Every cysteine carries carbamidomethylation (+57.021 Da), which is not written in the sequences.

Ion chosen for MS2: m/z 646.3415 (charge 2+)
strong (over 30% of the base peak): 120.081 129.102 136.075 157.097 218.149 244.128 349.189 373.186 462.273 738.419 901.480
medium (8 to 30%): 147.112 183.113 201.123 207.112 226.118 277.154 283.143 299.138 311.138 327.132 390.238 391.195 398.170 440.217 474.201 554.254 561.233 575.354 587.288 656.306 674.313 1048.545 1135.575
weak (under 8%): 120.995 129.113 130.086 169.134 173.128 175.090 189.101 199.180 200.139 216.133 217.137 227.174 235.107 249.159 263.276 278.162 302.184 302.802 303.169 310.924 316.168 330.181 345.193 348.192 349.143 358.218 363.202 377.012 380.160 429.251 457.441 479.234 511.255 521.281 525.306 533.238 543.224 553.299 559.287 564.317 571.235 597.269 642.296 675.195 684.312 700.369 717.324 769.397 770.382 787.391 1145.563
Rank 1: (+43.01)-LSFYYLIMAK
Confidence: probable
Calculated mass: 1290.6682 Da
Error: +0.2 ppm
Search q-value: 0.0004
Species: Homo sapiens
Residues whose order the peaks leave open: none
Marked peaks: 120.081 is F immonium | 129.102 is a1 | 130.086 is y1-NH3 | 136.075 is Y immonium | 147.112 is y1 | 157.097 is b1 | 199.180 is internal LI-CO | 200.139 is y2-H2O | 201.123 is y2-NH3 | 207.112 is internal SF-CO | 216.133 is a2 | 218.149 is y2 | 226.118 is b2-H2O | 227.174 is internal LI | 235.107 is internal SF | 244.128 is b2 | 249.159 is internal YL-CO | 277.154 is internal YL | 283.143 is internal FY-CO | 299.138 is internal YY-CO | 311.138 is internal FY | 316.168 is internal IMA | 327.132 is internal YY | 349.189 is y3 | 363.202 is a3 | 373.186 is b3-H2O | 380.160 is internal SFY-H2O | 390.238 is internal YLI | 391.195 is b3 | 398.170 is internal SFY | 429.251 is internal LIMA | 440.217 is internal YYL | 462.273 is y4 | 474.201 is internal FYY | 521.281 is internal YLIM | 553.299 is internal YYLI | 554.254 is b4 | 559.287 is y9-H2O++ | 561.233 is internal SFYY | 575.354 is y5 | 587.288 is internal FYYL | 717.324 is b5 | 738.419 is y6 | 901.480 is y7 | 1048.545 is y8 | 1135.575 is y9 | 1145.563 is b9

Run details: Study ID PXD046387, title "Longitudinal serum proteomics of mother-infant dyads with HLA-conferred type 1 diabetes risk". The sample comes from Homo sapiens. Enzymatic digestion was performed using trypsin. Instrument used: Q Exactive HF. Fragmentation used: HCD.